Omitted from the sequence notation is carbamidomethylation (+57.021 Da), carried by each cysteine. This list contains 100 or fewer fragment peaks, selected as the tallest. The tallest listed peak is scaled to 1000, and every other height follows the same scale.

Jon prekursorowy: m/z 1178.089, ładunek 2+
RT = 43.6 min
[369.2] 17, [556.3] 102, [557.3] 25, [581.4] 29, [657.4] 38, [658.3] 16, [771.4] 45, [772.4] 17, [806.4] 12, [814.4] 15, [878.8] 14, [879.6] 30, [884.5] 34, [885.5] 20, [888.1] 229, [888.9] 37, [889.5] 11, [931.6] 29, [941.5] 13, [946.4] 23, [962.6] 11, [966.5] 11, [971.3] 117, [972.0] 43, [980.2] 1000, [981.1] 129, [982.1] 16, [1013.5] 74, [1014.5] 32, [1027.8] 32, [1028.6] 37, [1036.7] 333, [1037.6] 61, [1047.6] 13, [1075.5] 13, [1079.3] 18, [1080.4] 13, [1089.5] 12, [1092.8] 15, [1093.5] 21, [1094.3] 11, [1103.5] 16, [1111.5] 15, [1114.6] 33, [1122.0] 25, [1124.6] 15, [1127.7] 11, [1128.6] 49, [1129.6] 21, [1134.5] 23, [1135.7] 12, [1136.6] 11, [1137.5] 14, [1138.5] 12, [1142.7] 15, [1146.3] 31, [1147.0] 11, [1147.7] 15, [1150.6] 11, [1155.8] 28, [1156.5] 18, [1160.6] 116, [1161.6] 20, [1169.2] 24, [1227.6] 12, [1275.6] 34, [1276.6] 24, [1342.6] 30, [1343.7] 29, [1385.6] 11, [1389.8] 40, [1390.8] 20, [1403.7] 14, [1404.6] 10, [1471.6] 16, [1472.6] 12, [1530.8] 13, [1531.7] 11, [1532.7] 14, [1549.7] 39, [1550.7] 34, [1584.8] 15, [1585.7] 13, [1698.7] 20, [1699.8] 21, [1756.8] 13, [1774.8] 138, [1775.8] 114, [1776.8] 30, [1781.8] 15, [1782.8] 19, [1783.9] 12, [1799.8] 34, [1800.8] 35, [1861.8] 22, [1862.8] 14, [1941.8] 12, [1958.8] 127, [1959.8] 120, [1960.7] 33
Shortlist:
1. GILPSIPQCNFDELNTPQSPK - near certain, 99%
Modified residues: only the fixed ones
Explained intensity: 38%
Bond coverage: 11 of 20
Stretches of unproven order: G1-L3, P4-I6, P7-Q8, P17-K21
Fragment ions:
* 556.3 = y5
* 657.4 = y6
* 771.4 = y7
* 884.5 = y8
* 1013.5 = y9
* 1128.6 = y10
* 1275.6 = y11
* 1389.8 = y12
* 1549.7 = y13
* 1774.8 = y15
* 888.1 = y15(2+)
* 1036.7 = y18(2+)
* 581.4 = b6
* 1342.6 = b12
* 1584.8 = b14
* 1698.7 = b15
* 1799.8 = b16
* 1169.2 = prec-H2O(2+)
* 557.3 = y5 iso1
* 658.3 = y6 iso1
* 772.4 = y7 iso1
* 885.5 = y8 iso1
* 1014.5 = y9 iso1
* 1129.6 = y10 iso1
* 1276.6 = y11 iso1
* 1343.7 = b12 iso1
* 1390.8 = y12 iso1
* 1550.7 = y13 iso1
* 1585.7 = b14 iso1
* 1699.8 = b15 iso1
* 1775.8 = y15 iso1
* 1800.8 = b16 iso1

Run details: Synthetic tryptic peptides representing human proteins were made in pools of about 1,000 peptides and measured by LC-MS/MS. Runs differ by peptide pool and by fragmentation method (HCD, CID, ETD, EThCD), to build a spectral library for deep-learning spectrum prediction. Precursors were fragmented using CID; instrument: Orbitrap Fusion ETD. MS2 resolution: low (0.5 m/z tolerance). Origin: chemical peptide synthesis.